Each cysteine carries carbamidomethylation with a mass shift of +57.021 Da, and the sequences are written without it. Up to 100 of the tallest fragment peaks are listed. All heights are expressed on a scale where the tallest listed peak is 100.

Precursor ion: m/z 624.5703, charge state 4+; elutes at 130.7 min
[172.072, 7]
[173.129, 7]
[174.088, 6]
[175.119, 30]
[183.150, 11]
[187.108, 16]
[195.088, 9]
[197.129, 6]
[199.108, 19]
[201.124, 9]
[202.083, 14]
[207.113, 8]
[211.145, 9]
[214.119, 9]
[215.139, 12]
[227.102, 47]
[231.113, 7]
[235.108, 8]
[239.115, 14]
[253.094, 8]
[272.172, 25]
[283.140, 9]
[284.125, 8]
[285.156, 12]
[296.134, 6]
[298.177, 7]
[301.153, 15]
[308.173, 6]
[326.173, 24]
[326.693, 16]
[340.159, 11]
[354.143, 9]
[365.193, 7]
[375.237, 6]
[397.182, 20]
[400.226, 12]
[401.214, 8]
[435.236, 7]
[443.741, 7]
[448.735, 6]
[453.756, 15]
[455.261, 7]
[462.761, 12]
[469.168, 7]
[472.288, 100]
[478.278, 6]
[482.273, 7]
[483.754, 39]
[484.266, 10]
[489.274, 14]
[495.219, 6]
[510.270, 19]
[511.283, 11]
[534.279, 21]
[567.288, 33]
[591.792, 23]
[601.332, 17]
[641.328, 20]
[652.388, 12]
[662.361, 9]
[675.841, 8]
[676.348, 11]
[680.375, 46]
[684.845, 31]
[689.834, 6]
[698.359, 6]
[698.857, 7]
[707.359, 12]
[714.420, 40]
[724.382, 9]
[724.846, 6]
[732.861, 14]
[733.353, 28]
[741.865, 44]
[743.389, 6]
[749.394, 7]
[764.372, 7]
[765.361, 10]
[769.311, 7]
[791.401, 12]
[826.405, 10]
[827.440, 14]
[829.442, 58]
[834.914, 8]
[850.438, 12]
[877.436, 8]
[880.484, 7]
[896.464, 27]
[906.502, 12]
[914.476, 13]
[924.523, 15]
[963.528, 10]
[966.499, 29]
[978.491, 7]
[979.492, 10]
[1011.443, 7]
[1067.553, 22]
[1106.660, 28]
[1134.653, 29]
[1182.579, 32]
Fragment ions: y1 +R 175.119 | y3 +SI 375.237 | y4 +P 472.288 | y5 +E 601.332 | y6 +L 714.420 | y7 +D 829.442 | y8 +H 966.499 | y8^2 483.754 | y9 +T 1067.553 | y9^2 534.279 | y10 +D 1182.579 | y10^2 591.792 | y11^2 +V 641.328 | y12^2 +S 684.845 | y13^2 +N 741.865 | y14^2 +V 791.401 | y15^2 +S 834.914 | b3 +TTH 340.159 | b4 +G 397.182 | b5 +I 510.270 | b6 +G 567.288 | b7 +L 680.375 | b8 +F 827.440 | b9 +S 914.476 | y4-NH3 455.261 | y12-H2O^2 675.841 | y13-H2O^2 732.861 | y13-NH3^2 733.353 | y15-NH3^2 826.405 | b7-H2O 662.361 | b9-H2O 896.464 | b9-H2O^2 448.735 | a5 482.273 | int. SI-CO 173.129 | int. NS-CO 174.088 | int. SV 187.108 | int. HG 195.088 | int. EP-CO 199.108 | int. SI 201.124 | int. NS 202.083 | int. FS-CO 207.113 | int. VN 214.119 | int. EP 227.102 | int. FS 235.108 | int. TH 239.115 | int. HD 253.094 | int. SVN-H2O 283.140 | int. THG 296.134 | int. PSI 298.177 | int. SVN 301.153 | int. HGI 308.173 | int. DTH 354.143 | int. HGIG 365.193 | int. DTHD 469.168 | int. HDLE 495.219 | y12-H2O^2 13C 676.348
Best hit: TTHGIGLFSVNSVDTHDLEPSIR
How sure: 0.99
Modifications: none
Formula: C108H171N31O37
Calculated mass: 2494.2452 Da
Error: +2.8 ppm
Bonds covered: 19 of 22
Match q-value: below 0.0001
Source protein: Vacuolar ATPase assembly protein VMA22 (CELE_F02E9.1, O01314)
Location: 30-52
Organism: Caenorhabditis elegans
Neutral mass: 2494.252 Da

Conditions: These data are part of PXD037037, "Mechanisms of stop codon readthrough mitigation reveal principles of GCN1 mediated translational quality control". The study's record names Caenorhabditis elegans and Homo sapiens. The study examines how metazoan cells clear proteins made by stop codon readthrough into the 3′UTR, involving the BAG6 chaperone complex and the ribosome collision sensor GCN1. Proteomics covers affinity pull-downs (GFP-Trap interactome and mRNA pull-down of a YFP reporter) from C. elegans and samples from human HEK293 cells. Proteolysis was carried out with trypsin. Setup: Q Exactive HF, HCD.